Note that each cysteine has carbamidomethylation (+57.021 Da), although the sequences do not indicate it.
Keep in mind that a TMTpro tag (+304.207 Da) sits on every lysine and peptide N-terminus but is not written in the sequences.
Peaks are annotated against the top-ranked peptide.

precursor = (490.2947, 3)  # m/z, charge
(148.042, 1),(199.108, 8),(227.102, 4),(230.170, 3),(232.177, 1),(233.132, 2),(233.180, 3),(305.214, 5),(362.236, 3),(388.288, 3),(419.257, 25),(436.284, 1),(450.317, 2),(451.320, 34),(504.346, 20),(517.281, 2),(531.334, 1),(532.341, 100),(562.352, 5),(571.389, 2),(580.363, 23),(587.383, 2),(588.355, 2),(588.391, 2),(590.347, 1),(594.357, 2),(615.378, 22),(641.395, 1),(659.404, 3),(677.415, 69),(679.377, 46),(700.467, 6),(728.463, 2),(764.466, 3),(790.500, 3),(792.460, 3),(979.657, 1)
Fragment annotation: 451.320 [y1] | 580.363 [y2] | 677.415 [y3] | 790.500 [y4] | 362.236 [b1] | 419.257 [b2] | 532.341 [b3] | 679.377 [b4] | 792.460 [b5] | 562.352 [y2-H2O] | 659.404 [y3-H2O] | 615.378 [b4-CH4SO] | 728.463 [b5-CH4SO] | 504.346 [a3] | 764.466 [a5] | 199.108 [int(PE-CO)] | 227.102 [int(PE)] | 305.214 [whole tag]
Suggested sequence: GGIM[Oxidation]IPEK
Conf.: 99%
Theoretical neutral mass: 1467.8616 Da
Error: +0.4 ppm
Intensity explained: 90%
Bond coverage: 7 of 7
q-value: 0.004
From protein: 10 kDa heat shock protein, mitochondrial (HSPE1, A0A9F2R9J8)
Position in protein: 29-36
Observed mass: 1467.862 Da
Stretches of unproven order: none

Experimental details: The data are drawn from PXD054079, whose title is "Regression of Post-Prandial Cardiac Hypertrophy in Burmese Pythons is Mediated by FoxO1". The sample was taken from Python bivittatus. Recorded for this sample: material: heart ventricle tissue; mixed: pooled feeding timepoints (TMT multiplex). Cleavage enzyme: trypsin. Acquired on Q Exactive HF-X. Peaks come from MaxQuant's processed lists, in which most multiply charged fragments are given as 1+.